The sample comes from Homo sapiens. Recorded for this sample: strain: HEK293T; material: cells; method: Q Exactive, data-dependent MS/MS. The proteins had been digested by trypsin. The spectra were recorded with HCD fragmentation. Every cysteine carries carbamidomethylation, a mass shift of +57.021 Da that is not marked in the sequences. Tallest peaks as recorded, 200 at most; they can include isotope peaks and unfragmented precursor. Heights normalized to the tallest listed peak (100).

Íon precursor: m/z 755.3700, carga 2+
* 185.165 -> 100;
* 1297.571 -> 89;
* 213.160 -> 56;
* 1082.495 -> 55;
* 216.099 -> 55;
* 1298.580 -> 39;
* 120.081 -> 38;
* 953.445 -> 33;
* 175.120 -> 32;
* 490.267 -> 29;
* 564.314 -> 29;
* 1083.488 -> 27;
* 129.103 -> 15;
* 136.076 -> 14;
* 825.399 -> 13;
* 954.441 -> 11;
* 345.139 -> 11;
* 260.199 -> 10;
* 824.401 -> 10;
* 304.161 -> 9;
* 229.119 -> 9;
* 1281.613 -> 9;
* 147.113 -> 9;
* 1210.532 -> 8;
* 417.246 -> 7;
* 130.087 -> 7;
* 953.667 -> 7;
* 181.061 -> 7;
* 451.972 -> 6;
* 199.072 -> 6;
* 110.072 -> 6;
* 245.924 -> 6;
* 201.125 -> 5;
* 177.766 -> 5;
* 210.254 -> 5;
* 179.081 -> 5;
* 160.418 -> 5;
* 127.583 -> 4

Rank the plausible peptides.
LVSQEEMEFIQ[+0.9840]R
Confidence: firm
Runners-up: n/a

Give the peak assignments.
175.12,y1
304.16,y2
417.25,y3
564.31,y4
824.40,y6
953.45,y7
1082.50,y8
1210.53,y9
1297.57,y10
213.16,b2
185.17,a2
216.10,int SQ
345.14,int SQE
120.08,immonium F
954.44,y7 iso1
1298.58,y10 iso1